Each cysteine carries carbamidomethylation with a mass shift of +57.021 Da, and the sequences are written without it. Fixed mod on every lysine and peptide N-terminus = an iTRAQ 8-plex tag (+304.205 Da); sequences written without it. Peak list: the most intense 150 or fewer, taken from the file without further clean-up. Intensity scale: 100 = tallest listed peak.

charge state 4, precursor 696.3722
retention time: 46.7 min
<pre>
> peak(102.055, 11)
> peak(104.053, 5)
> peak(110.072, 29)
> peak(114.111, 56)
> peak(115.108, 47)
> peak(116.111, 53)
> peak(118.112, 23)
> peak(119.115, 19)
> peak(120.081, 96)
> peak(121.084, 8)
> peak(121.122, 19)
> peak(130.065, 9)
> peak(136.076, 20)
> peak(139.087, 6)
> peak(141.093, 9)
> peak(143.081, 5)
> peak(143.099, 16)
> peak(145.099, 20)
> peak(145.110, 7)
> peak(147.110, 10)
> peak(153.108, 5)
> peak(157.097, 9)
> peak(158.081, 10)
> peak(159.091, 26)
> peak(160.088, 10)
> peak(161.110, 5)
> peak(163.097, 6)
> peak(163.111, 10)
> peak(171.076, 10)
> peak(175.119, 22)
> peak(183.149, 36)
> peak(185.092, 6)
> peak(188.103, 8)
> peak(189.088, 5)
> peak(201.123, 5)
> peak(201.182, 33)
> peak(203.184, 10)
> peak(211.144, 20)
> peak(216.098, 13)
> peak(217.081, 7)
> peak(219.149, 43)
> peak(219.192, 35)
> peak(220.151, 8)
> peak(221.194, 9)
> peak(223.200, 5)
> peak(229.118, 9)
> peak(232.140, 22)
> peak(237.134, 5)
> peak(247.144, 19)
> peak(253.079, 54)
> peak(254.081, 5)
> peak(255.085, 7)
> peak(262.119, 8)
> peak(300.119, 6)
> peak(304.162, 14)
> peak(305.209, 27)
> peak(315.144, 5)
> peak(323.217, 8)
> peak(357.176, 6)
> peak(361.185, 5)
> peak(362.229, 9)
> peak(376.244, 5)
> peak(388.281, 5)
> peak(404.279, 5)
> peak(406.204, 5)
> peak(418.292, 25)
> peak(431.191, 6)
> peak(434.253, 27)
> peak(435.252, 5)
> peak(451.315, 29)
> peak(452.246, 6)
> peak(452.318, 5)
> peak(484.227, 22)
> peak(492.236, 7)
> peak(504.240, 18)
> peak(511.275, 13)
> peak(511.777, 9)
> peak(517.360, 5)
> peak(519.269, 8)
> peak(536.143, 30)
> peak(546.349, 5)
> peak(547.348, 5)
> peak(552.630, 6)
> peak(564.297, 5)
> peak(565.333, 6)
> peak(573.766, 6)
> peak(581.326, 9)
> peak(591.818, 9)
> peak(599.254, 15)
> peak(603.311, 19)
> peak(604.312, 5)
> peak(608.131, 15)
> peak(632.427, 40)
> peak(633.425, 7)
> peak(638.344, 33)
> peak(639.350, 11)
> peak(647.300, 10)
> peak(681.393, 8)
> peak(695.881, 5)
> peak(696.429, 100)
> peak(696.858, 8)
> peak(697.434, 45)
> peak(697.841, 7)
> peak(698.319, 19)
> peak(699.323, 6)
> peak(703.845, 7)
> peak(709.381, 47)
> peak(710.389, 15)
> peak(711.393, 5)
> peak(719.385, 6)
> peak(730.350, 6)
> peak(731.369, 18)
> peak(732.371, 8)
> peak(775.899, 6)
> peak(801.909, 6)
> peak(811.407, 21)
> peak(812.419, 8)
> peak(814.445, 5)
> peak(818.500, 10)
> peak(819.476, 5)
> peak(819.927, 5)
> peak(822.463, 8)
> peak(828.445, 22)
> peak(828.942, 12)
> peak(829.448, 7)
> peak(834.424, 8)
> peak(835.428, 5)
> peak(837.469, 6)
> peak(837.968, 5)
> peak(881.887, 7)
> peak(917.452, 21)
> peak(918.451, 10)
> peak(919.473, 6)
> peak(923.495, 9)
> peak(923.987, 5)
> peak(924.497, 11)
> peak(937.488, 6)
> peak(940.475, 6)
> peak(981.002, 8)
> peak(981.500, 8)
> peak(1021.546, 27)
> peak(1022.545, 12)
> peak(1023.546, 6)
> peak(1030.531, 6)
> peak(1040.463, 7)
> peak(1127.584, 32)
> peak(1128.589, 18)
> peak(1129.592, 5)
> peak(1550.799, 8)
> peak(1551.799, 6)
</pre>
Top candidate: EFGAIDGDNKPIWQVAEER
Probability: 99%
Chemical formula: C110[13C]14H192N32[15N]2O38
Monoisotopic mass: 2781.4547 Da
Error: +1.8 ppm
Share of listed intensity explained: 33%
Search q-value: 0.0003
From protein: Kinesin light chain (C7M84_001629, A0A423TT64)
Stretches of unproven order: G7-D8, N9-K10, A16-E17
Marked peaks:
175.12	y1 +R
304.16	y2 +E
504.24	y4 +AE
603.31	y5 +V
731.37	y6 +Q
917.45	y7 +W
1030.53	y8 +I
1127.58	y9 +P
564.30	y9^2+
837.47	y11^2+ +NK
923.50	y13^2+ +GD
981.00	y14^2+ +D
434.25	b1 +E
581.33	b2 +F
638.34	b3 +G
709.38	b4 +A
822.46	b5 +I
937.49	b6 +D
828.45	b10^2+
919.47	b6-H2O
819.93	b10-NH3^2+
357.18	int(GAID)
102.06	E immonium
159.09	W immonium
114.11	reporter ion
115.11	reporter ion
116.11	reporter ion
118.11	reporter ion
119.12	reporter ion
121.12	reporter ion
604.31	y5 iso1
639.35	b3 iso1
710.39	b4 iso1
711.39	b4 iso2
732.37	y6 iso1
828.94	b10^2+ iso1
829.45	b10^2+ iso2
837.97	y11^2+ iso1
918.45	y7 iso1
981.50	y14^2+ iso1
1128.59	y9 iso1
1129.59	y9 iso2

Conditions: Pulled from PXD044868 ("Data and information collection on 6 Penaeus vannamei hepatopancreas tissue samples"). The sample was prepared from Penaeus vannamei. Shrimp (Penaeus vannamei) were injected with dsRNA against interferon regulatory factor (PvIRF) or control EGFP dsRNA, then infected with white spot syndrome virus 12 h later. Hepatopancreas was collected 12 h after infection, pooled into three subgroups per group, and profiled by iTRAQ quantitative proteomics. Experimental condition: material: hepatopancreas; treatment: white spot syndrome virus infection; time: 12 h post infection. Protease for the digest: trypsin. Run on Q Exactive HF.